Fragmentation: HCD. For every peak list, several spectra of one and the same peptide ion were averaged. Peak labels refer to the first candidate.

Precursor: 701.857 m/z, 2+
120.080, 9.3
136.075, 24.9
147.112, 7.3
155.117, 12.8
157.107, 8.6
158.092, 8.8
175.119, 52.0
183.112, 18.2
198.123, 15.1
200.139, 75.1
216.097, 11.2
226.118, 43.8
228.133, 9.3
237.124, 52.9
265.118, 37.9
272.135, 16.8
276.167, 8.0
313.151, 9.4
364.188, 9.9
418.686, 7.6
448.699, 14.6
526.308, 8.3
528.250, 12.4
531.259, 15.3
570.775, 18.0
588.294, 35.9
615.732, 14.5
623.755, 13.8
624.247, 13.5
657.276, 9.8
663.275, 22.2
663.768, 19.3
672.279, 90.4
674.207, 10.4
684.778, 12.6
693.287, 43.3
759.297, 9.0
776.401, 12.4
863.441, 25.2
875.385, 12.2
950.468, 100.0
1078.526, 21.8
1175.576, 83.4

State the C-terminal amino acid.
Arginine [R].

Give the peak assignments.
y1 (175.119); y2 (276.167); y4 (526.308); y6 (776.401); y7 (863.441); y8 (950.468); y9 (1078.526); y10 (1175.576); y10++ (588.294); b2 (228.133); y1-H2O (157.107); y1-NH3 (158.092); y9-NH3++ (531.259); a2 (200.139); internal PQ-CO (198.123); internal QS (216.097); internal PQ (226.118); internal PQS (313.151); Imm-Y (136.075)

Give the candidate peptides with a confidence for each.
NLPQSSYSHLTR [almost certain, 99%]

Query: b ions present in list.
b2.

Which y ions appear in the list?
y1, y2, y4, y6, y7, y8, y9 and y10.

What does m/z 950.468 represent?
At m/z 950.468 the ion is y8, which denotes the last 8 residues (SSYSHLTR), charge 1+.

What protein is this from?
Extracellular matrix protein 1 (ECM1, Q16610), residues 194 to 205.